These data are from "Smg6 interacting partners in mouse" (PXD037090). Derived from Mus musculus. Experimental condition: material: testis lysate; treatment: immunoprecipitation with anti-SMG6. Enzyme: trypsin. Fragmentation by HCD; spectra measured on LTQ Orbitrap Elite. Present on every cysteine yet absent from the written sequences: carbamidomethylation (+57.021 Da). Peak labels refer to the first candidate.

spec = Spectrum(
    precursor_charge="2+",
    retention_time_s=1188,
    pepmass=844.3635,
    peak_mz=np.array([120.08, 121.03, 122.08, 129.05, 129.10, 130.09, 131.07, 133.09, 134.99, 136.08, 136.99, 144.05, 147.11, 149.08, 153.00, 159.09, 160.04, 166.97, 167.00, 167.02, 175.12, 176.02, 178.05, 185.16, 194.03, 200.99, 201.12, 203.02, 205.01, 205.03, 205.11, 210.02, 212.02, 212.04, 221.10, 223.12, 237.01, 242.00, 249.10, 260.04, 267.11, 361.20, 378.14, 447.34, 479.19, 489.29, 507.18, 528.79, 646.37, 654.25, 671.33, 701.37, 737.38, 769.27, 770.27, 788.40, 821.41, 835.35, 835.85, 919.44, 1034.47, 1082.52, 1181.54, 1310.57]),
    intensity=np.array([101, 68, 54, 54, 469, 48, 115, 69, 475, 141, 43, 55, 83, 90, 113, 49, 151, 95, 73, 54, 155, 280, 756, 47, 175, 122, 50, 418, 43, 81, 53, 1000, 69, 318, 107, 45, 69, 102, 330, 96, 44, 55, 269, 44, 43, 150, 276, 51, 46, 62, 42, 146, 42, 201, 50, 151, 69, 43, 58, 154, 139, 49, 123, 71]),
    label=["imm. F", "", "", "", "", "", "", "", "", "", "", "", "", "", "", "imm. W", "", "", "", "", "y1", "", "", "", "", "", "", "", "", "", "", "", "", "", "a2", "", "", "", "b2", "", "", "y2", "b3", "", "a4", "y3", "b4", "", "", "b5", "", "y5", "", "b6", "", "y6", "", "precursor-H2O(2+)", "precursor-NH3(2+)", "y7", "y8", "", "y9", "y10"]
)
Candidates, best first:
  [Gln->pyro-Glu]-QHEEFDMSPDKWR (confident, 99%)
Monoisotopic mass: 1686.7097 Da
Precursor mass error: +1.7 ppm
Bonds covered: 10 of 12
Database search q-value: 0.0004
Source protein: Telomerase-binding protein EST1A (Smg6, P61406)
Position in protein: 823-835
Organism: Mus musculus
Measured neutral mass: 1686.712 Da
Order taken from the database: Q1-H2, P9-D10